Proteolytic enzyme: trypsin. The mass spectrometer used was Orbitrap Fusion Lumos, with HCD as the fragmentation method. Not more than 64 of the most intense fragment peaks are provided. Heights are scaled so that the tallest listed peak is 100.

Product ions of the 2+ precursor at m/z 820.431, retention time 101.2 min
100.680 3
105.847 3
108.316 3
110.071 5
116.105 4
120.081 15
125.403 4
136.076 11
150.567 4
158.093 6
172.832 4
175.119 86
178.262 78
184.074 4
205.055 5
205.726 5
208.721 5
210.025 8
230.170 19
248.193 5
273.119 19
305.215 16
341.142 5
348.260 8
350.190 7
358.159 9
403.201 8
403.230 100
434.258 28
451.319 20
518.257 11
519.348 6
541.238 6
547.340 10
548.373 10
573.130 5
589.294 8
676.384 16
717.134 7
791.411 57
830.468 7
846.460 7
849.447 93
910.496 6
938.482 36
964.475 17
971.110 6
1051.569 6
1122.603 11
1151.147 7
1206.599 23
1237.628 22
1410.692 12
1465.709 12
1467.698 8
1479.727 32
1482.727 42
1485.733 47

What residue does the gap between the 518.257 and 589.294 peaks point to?
That is a gap of 71.037, so it matches alanine (A) (residue mass 71.037).

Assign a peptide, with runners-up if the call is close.
(+304.21)-ELEDFIADLDR, confident

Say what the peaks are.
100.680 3 none
105.847 3 none
108.316 3 none
110.071 5 none
116.105 4 none
120.081 15 F immonium
125.403 4 none
136.076 11 none
150.567 4 none
158.093 6 y1-NH3
172.832 4 none
175.119 86 y1
178.262 78 none
184.074 4 none
205.055 5 none
205.726 5 none
208.721 5 none
210.025 8 none
230.170 19 none
248.193 5 none
273.119 19 y2-NH3
305.215 16 intact tag
341.142 5 none
348.260 8 none
350.190 7 none
358.159 9 LED internal
403.201 8 none
403.230 100 y3
434.258 28 b1
451.319 20 none
518.257 11 y4
519.348 6 a2
541.238 6 none
547.340 10 b2
548.373 10 none
573.130 5 none
589.294 8 y5
676.384 16 b3
717.134 7 none
791.411 57 b4
830.468 7 none
846.460 7 none
849.447 93 y7
910.496 6 none
938.482 36 b5
964.475 17 y8
971.110 6 none
1051.569 6 b6
1122.603 11 b7
1151.147 7 none
1206.599 23 y10
1237.628 22 b8
1410.692 12 none
1465.709 12 none
1467.698 8 none
1479.727 32 none
1482.727 42 none
1485.733 47 none